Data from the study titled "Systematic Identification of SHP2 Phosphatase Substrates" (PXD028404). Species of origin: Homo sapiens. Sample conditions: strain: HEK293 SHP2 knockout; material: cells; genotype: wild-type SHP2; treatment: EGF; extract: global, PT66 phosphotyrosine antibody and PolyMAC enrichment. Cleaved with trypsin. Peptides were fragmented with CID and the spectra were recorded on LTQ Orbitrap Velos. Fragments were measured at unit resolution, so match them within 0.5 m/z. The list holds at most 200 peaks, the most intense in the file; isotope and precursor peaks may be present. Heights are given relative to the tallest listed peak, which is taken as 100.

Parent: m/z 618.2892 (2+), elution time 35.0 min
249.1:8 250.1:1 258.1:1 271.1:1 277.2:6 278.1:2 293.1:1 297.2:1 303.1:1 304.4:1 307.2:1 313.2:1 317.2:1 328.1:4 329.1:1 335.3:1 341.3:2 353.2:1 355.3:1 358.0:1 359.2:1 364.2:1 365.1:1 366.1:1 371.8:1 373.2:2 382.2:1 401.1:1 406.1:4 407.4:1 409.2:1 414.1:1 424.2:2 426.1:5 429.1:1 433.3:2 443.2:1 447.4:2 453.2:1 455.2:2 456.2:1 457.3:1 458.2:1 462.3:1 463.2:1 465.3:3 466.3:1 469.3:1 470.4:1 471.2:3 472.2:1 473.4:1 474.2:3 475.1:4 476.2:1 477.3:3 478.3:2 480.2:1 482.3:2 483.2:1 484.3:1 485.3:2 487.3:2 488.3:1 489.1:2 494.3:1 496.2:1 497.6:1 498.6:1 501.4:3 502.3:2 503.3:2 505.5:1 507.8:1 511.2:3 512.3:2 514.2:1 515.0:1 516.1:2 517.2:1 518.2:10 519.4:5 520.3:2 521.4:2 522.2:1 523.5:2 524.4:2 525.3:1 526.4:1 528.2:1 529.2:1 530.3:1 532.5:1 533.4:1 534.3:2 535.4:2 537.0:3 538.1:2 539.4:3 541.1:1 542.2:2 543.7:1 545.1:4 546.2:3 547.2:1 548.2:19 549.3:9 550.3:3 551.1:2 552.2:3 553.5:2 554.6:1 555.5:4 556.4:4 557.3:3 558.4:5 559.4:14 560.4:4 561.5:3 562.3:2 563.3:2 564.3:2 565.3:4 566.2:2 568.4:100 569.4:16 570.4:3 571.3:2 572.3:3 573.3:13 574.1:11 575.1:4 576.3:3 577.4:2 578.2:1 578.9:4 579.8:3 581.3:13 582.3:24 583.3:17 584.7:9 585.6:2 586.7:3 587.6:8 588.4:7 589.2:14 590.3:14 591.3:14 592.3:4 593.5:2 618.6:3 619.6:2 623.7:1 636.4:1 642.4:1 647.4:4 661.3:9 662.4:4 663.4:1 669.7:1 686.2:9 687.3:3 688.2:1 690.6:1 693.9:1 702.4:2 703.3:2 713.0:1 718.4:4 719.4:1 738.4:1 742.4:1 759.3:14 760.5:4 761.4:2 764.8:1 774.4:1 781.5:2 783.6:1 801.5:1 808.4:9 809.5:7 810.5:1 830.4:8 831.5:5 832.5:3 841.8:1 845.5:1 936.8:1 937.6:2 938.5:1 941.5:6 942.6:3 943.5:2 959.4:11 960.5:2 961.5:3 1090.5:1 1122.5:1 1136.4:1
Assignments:
518.2 y3 +Y[+79.9663]QK
589.2 y4 +A
702.4 y5 +L
759.3 y6 +G
830.4 y7 +A
959.4 y8 +E
277.2 b2 +LY
406.1 b3 +E
477.3 b4 +A
534.3 b5 +G
647.4 b6 +L
718.4 b7 +A
961.5 b8 +Y[+79.9663]
572.3 y4-NH3
941.5 y8-H2O
249.1 a2
719.4 b7+i
760.5 y6+i
831.5 y7+i
942.6 y8-H2O+i
960.5 y8+i
Best hit: LYEAGLAY[+79.9663]QK (confidence 0.99)
Modifications: phosphorylation on Y8
Theoretical neutral mass: 1234.5635 Da
Precursor mass error: +0.3 ppm
Intensity explained: 16%
Cleavages seen: 7 of 9
Precursor neutral mass: 1234.564 Da
Residues whose order the peaks leave open: L1-Y2, Q9-K10